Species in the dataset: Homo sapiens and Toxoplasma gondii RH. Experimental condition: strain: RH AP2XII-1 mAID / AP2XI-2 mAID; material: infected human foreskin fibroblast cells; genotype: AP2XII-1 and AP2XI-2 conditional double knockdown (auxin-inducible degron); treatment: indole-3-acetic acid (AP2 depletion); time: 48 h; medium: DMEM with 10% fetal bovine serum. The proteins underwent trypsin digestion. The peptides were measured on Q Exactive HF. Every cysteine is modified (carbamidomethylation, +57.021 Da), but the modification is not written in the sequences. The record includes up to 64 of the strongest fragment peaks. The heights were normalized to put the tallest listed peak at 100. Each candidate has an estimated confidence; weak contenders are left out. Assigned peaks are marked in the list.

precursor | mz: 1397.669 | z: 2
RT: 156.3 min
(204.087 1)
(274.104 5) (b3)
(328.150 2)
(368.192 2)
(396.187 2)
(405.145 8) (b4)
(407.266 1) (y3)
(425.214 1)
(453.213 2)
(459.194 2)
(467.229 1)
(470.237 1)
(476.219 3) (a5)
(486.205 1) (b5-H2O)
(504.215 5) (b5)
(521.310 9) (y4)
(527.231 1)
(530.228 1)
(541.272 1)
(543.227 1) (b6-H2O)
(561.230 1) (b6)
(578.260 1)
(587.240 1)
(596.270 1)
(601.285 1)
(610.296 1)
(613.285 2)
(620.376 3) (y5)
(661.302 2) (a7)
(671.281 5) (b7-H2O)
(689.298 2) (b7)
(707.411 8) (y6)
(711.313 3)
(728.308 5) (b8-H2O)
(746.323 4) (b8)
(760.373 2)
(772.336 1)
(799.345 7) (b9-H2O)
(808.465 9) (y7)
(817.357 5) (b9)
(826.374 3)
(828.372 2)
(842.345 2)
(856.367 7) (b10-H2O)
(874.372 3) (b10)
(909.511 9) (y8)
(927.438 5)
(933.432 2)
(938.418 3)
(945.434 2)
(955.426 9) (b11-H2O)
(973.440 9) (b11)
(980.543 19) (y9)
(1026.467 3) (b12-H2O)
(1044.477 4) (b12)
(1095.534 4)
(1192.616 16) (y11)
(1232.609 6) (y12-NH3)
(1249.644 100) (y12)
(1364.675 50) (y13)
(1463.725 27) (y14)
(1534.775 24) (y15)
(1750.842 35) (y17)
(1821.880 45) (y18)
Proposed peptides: {"SGEMVGQGAGVASEAVDGPDATTSVNFLK": "confident"}
PTMs: none
Monoisotopic mass: 2793.3127 Da
Bond coverage: 22 of 28
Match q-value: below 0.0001
Species: Toxoplasma gondii
Measured neutral mass: 2793.323 Da
Order not shown by the fragments: S1-E3, S13-E14, P19-D20, F27-K29